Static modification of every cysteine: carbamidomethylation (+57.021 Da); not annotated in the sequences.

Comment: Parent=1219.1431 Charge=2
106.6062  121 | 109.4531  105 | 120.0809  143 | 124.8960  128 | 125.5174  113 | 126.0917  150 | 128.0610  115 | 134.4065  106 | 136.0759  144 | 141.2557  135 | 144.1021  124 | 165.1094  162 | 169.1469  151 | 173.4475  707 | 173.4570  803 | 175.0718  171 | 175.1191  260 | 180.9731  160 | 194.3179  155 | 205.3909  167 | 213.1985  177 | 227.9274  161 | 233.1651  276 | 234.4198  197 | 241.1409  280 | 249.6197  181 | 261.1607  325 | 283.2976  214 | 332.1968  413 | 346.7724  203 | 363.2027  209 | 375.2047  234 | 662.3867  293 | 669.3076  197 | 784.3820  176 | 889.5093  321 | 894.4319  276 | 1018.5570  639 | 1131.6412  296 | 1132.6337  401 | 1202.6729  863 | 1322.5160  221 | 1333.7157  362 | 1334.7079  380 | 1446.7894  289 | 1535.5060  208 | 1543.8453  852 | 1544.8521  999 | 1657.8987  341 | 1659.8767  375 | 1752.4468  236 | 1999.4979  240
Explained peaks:
120.0809 imm F
136.0759 imm Y
175.1191 y1
233.1651 a2
261.1607 b2
332.1968 b3
662.3867 y6
889.5093 y8
894.4319 b8
1018.5570 y9
1131.6412 y10
1202.6729 y11
1333.7157 y12
1334.7079 y12 13C
1446.7894 y13
1543.8453 y14
1544.8521 y14 13C
1657.8987 y15
ID: LFAYGVENPIMAIENLTATTLR, probability 0.99
Modifications: none
Elemental formula: C110H177N27O33S
Calculated mass: 2436.2723 Da
Mass error: -0.3 ppm
Matched intensity: 50%
Cleavages seen: 12 of 21
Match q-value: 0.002
Measured neutral mass: 2436.272 Da

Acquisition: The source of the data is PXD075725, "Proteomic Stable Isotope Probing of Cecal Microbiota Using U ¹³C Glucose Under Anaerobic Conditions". Proteomic stable isotope probing was used to identify active members of mouse cecal microbiota that assimilate carbon from glucose. Cecal microbiota were incubated anaerobically in deoxygenated M9 medium with 100% U-13C glucose, and proteins were analysed by metaproteomics to measure 13C incorporation. Experimental condition: organism: mouse cecal microbiota; treatment: 100% U-13C glucose labelling; medium: deoxygenated M9 medium with 0.3 g/L sodium thioglycolate; setting: anaerobic incubation. For digestion, trypsin was used. The mass spectrometer used was Orbitrap Fusion Lumos, with HCD as the fragmentation method.